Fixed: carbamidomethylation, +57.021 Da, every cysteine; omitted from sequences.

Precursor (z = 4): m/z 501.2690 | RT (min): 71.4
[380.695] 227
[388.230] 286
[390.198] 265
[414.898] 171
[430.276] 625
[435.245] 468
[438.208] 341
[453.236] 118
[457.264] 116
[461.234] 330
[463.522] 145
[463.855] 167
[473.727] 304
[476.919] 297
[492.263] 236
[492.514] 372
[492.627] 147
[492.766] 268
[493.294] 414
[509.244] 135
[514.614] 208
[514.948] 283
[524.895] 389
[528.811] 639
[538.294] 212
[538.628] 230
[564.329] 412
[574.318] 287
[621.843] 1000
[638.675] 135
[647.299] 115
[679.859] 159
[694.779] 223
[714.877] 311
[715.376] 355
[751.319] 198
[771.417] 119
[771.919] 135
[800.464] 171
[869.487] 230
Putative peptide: AGKDTSSLDAAIRAALADGKA
How sure: good
Mods: none; Formula: C83H144N26O31; Monoisotopic mass: 2001.0491 Da; Error: -1.1 ppm; Backbone bonds with an ion: 9 of 20; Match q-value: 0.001; From protein: Fe-assimilating protein 1 (h43, Q9LD42); Measured neutral mass: 2001.047 Da; Peptide ends: one end was not made by the enzyme; Stretches of unproven order: A1-S7, I12-A14, D18-A21
Annotated peaks: 621.843 [y13^2]; 528.811 [y11^2]; 493.294 [y10^2]; 564.329 [y12^2]; 715.376 [b15^2 13C]; 438.208 [b9^2]; 461.234 [y5]; 714.877 [b15^2]; 473.727 [b10^2]; 476.919 [b15^3]; 574.318 [y6]; 514.948 [b16^3 13C]; 390.198 [y4]; 538.628 [b17^3 13C]; 380.695 [b8^2]; 538.294 [b17^3]; 514.614 [b16^3]; 414.898 [y13^3]; 509.244 [b11^2]; 771.919 [b16^2 13C]; 771.417 [b16^2]; 453.236 [b14^3]; 647.299 [b7]

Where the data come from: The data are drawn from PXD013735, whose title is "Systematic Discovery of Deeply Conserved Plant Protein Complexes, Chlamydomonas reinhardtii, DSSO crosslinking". The sample was prepared from Chlamydomonas reinhardtii. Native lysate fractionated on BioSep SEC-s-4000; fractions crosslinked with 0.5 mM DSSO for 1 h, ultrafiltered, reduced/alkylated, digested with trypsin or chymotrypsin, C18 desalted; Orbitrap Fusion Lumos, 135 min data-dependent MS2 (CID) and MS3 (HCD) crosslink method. The enzyme used for digestion was chymotrypsin. Spectra from Orbitrap Fusion Lumos, fragmentation method CID.